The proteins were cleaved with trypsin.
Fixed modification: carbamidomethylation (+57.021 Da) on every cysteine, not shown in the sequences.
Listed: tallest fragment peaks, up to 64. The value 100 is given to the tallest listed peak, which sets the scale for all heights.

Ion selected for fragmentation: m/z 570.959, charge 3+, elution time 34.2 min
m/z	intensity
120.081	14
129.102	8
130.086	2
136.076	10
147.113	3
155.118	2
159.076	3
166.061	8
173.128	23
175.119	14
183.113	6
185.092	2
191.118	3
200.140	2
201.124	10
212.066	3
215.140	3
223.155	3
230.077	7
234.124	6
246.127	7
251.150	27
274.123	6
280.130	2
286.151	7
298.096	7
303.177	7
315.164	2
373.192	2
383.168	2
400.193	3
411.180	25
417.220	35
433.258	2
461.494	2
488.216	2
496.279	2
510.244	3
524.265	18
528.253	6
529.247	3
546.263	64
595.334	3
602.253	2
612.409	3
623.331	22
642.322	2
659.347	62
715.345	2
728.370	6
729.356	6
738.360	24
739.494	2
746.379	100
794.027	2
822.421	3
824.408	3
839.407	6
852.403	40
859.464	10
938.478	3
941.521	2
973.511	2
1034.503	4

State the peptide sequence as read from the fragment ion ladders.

The precursor m/z of 570.959 at charge 3+ translates to a neutral mass of 1709.855 Da.

Here is the y series, read from the C-terminus and starting from water plus a proton (19.018):
y1 175.119: +156.101 = R
y2 303.177: +128.058 = Q
y3 417.220: +114.043 = N
y4 546.263: +129.043 = E
y5 659.347: +113.084 = L/I
y6 746.379: +87.032 = S
y7 859.464: +113.085 = L/I
y8 973.511: +114.047 = N
Mass difference, last y ion to MH+: 737.35 = an unassigned stretch

Reading the b ions from the N-terminus, with a proton (1.007) as the start:
b2 251.150: +250.143 = a gap consistent with H + L/I
b3 411.180: +160.030 = C(+57.02)
b4 524.265: +113.085 = L/I
b5 623.331: +99.066 = V
b6 738.360: +115.029 = D
b7 852.403: +114.043 = N

Sequence with mass gaps: [250.143 Da]CLVDNLSLENQR. Read L as L or I.

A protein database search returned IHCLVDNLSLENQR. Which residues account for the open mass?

250.143: IH, 250.143 by calculation
The whole peptide comes to 1709.852 Da, against 1709.855 measured.

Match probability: 99%
Marked peaks: 175.119 y1; 303.177 y2; 417.220 y3; 546.263 y4; 659.347 y5; 746.379 y6; 859.464 y7; 973.511 y8; 251.150 b2; 411.180 b3; 524.265 b4; 623.331 b5; 738.360 b6; 852.403 b7; 286.151 y2-NH3; 400.193 y3-NH3; 528.253 y4-H2O; 642.322 y5-NH3; 728.370 y6-H2O; 729.356 y6-NH3; 1034.503 b9-H2O; 223.155 a2; 595.334 a5; 824.408 a7; 173.128 internal LS-CO; 183.113 internal LS-H2O; 201.124 internal LS; 230.077 internal DN; 246.127 internal CL-CO; 274.123 internal CL; 298.096 internal HC; 315.164 internal NLS; 373.192 internal CLV; 488.216 internal CLVD